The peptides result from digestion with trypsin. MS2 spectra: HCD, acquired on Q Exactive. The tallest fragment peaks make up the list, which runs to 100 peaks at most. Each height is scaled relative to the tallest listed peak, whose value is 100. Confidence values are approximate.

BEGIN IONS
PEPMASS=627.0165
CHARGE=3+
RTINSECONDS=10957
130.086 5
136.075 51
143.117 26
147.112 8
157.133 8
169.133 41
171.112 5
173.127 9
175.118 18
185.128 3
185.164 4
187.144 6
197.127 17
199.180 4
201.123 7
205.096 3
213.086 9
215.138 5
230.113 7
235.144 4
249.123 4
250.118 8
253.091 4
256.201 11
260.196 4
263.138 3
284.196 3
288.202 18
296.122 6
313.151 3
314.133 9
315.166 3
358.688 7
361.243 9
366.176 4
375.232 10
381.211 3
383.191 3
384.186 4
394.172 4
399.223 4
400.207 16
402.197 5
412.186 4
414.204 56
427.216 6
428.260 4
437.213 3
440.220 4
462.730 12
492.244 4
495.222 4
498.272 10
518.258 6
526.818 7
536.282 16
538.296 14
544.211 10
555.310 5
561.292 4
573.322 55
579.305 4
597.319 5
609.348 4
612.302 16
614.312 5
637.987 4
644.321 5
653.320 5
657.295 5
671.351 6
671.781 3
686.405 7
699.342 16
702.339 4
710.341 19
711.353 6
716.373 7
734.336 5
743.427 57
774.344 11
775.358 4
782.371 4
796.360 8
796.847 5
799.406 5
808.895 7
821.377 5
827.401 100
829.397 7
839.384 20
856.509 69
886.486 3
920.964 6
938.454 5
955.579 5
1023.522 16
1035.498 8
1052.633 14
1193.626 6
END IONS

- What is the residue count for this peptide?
  16 residues in total.

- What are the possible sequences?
  [+57.0215]-ILDHYQPVLGLPDTLK, probable

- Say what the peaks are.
  b6: 827.401
y8: 856.509
y7: 743.427
b6²⁺: 414.204
y5: 573.322
imm Y: 136.075
int. PV-CO: 169.133
a1: 143.117
int. PV: 197.127
b4: 536.282
b5: 699.342
b8: 1023.522
y10: 1052.633
b7²⁺: 462.730
a2: 256.201
int. DHYQ: 544.211
int. PDT: 314.133
y3: 361.243
int. PD: 213.086
y1: 147.112
y10²⁺: 526.818
y6: 686.405
int. PDT-H2O: 296.122
int. LPDT: 427.216
int. TL-CO: 187.144
b10: 1193.626
a5: 671.351
y9: 955.579
int. TL: 215.138
b10²⁺: 597.319
y1-NH3: 130.086
y5-H2O: 555.310
a6: 799.406
b1: 171.112
y2: 260.196
b3: 399.223
int. LDH: 366.176
int. DH: 253.091
int. GLPD: 383.191
b2: 284.196
b3-H2O: 381.211

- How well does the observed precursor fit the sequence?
  The calculated value is m/z 627.0156, and the resulting error is +1.4 ppm.

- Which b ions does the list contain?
  b1, b2, b3, b4, b5, b6, b7, b8 and b10.

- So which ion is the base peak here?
  The signal at m/z 827.401 corresponds to b6, namely the first 6 residues (ILDHYQ), charge 1+.

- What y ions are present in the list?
  y1, y2, y3, y5, y6, y7, y8, y9 and y10.